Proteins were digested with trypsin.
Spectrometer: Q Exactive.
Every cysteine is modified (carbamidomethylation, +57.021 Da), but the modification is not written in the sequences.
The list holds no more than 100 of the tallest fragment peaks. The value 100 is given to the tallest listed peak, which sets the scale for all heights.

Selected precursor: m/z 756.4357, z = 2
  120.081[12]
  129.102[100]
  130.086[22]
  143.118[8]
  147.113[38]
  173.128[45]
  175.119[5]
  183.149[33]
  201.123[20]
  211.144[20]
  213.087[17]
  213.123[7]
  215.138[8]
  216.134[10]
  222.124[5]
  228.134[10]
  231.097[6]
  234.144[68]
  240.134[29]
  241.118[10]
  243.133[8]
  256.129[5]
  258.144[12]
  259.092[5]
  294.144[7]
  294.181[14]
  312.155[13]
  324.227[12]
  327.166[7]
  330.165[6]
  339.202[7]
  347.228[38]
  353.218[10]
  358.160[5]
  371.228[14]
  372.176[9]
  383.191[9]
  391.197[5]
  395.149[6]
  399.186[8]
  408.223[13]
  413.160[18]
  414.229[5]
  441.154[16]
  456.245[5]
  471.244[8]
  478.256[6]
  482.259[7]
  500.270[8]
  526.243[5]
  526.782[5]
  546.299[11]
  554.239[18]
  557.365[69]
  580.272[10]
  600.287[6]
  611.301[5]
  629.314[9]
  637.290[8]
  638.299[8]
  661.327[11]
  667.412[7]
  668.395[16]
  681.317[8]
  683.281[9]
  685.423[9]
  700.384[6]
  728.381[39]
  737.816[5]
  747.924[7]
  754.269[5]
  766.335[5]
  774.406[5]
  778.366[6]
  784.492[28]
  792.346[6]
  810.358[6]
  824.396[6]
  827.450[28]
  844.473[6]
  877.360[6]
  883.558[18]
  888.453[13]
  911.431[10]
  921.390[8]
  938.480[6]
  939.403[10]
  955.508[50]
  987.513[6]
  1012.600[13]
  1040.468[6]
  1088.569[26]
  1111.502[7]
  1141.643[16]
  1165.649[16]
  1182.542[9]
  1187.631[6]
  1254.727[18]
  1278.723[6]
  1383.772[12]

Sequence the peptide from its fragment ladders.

Neutral precursor mass: 1510.857 Da, from m/z 756.4357 at charge 2+.

Stepping through the y ions from the C-terminus, beginning from water plus a proton (19.018):
y1 147.113: +128.095 = K
y2 234.144: +87.031 = S
y3 347.228: +113.084 = L/I
y5 557.365: +210.137 = tentatively L/I + P, order unknown
y6 685.423: +128.058 = Q
y7 784.492: +99.069 = V
y8 883.558: +99.066 = V
y9 1012.600: +129.042 = E
y10 1141.643: +129.043 = E
y11 1254.727: +113.084 = L/I
y12 1383.772: +129.045 = E
Last y ion to MH+: 128.09 = K

b ions in order from the N-terminus, measured from a proton (1.007):
b2 258.144: +257.137 = tentatively E + K, or R + T, order unknown
b3 371.228: +113.084 = L/I
b4 500.270: +129.042 = E
b5 629.314: +129.044 = E
b6 728.381: +99.067 = V
b7 827.450: +99.069 = V
b8 955.508: +128.058 = Q
b10 1165.649: +210.141 = tentatively L/I + P, order unknown
b11 1278.723: +113.074 = L/I
Delta (MH+ - H2O - last b): 215.13 = tentatively K + S, order unknown

What the steps support is KELEEVVQ[210.141 Da]LSK; they leave the rest open. Mass does not tell L from I, so L stands for either.

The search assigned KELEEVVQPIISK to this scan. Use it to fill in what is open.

210.141 Da is PI, whose residues add up to 210.137.
Calculated mass 1510.861 Da; observed 1510.857 Da.

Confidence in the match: confident
Peak labels:
129.10 y1-H2O
130.09 y1-NH3
147.11 y1
173.13 internal-IS-CO
183.15 internal-PI-CO
201.12 internal-IS
211.14 internal-PI
215.14 internal-EL-CO
216.13 y2-H2O
228.13 internal-VQ
231.10 internal-EE-CO
234.14 y2
240.13 b2-H2O
241.12 b2-NH3
243.13 internal-EL
258.14 b2
259.09 internal-EE
324.23 internal-PII
339.20 internal-QPI
347.23 y3
353.22 b3-H2O
358.16 internal-EEV
371.23 b3
372.18 internal-ELE
414.23 b7^2+
456.25 internal-EVVQ
471.24 internal-LEEV
478.26 b8^2+
482.26 b4-H2O
500.27 b4
526.78 b9^2+
557.37 y5
611.30 b5-H2O
629.31 b5
667.41 y6-H2O
668.40 y6-NH3
685.42 y6
700.38 a6
728.38 b6
747.92 precursor-NH3^2+
784.49 y7
827.45 b7
883.56 y8
938.48 b8-NH3
955.51 b8
1012.60 y9
1141.64 y10
1165.65 b10
1254.73 y11
1278.72 b11
1383.77 y12